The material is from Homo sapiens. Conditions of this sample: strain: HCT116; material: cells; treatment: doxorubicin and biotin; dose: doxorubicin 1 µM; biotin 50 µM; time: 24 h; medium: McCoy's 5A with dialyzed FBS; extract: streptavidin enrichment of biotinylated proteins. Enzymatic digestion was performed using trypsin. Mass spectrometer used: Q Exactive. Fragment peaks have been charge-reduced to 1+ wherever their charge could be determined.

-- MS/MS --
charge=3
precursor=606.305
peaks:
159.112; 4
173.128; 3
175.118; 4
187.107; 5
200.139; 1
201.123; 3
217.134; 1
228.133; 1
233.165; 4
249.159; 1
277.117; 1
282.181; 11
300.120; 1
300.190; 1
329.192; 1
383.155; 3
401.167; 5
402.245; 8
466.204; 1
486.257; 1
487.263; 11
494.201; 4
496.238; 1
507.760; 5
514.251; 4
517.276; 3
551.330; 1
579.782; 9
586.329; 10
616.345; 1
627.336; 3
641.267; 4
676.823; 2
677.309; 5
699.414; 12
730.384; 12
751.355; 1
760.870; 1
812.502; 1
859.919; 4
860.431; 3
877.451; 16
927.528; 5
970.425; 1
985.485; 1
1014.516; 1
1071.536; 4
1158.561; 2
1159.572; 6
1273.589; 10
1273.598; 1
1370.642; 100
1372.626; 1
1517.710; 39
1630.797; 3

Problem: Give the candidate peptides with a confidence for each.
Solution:
- VSIFPDSGHFNVDNIR	secure, 99%

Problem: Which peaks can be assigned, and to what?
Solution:
159.112,a2
173.128,int SI-28
175.118,y1
187.107,b2
200.139,int NI-28
201.123,int SI
228.133,int NI
282.181,b3-18
300.120,int PDS
300.190,b3
402.245,y3
494.201,int PDSGH
507.760,y8^2
517.276,y4
579.782,y10^2
616.345,y5
641.267,int PDSGHF
676.823,y12-18^2
677.309,y12-17^2
730.384,y6
860.431,y7-17
877.451,y7
1014.516,y8
1071.536,y9
1158.561,y10
1273.589,y11
1370.642,y12
1517.710,y13
1630.797,y14

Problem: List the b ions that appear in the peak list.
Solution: b2 and b3.

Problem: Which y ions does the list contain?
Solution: y1, y3, y4, y5, y6, y7, y8, y9, y10, y11, y12, y13 and y14.

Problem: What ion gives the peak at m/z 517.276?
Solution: Ion y4 is the peak at m/z 517.276: the last 4 residues (DNIR), charge 1+.